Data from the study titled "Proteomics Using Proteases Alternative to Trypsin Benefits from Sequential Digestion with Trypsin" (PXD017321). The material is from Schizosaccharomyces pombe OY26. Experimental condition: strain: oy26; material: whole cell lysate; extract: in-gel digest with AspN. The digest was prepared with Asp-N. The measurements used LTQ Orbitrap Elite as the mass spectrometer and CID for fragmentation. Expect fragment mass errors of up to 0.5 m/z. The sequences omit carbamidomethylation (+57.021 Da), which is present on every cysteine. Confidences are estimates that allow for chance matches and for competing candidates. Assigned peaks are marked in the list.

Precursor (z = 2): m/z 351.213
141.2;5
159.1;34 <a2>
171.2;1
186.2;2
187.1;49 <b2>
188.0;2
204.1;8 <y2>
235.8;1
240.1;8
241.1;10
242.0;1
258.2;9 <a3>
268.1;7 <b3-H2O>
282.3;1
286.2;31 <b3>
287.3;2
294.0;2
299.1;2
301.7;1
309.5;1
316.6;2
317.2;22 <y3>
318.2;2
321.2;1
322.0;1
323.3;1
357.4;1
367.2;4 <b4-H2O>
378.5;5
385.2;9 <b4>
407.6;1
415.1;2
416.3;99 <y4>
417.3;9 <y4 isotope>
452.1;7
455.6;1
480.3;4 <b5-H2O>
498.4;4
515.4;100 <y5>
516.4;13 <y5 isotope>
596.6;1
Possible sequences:
* DAVVLGK (99%)
Chemical formula: C31H56N8O10
Monoisotopic mass: 700.4119 Da
Residues the ladder does not order: D1-A2, G6-K7